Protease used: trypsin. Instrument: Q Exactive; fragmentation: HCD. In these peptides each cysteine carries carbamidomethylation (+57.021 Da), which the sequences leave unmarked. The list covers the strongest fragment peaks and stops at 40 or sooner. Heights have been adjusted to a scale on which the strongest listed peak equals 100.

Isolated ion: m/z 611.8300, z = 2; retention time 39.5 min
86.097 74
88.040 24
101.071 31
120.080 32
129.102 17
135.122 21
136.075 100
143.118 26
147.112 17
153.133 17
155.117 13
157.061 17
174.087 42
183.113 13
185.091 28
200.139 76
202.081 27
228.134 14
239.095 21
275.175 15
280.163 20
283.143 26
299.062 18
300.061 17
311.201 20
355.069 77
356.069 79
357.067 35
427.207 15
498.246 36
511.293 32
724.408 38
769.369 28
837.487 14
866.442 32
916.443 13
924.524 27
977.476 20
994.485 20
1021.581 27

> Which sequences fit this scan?
#1 NSPSLLIACNK(+6.02) | 99%

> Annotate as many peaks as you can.
  86.097 imm L/I
  135.122 y1-H2O
  153.133 y1
  174.087 a2
  202.081 b2
  427.207 y3
  498.246 y4
  511.293 y9++
  724.408 y6
  837.487 y7
  924.524 y8
  1021.581 y9

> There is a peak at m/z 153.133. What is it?
The peak at m/z 153.133 comes from y1, that is, the last residue (K), charge 1+.

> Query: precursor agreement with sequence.
The calculated m/z comes out at 611.8314, for an error of -2.3 ppm.

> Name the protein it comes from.
Signal recognition particle receptor subunit beta (Srprb, P47758), residues 169 to 179.

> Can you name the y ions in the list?
y1, y3, y4, y6, y7, y8 and y9.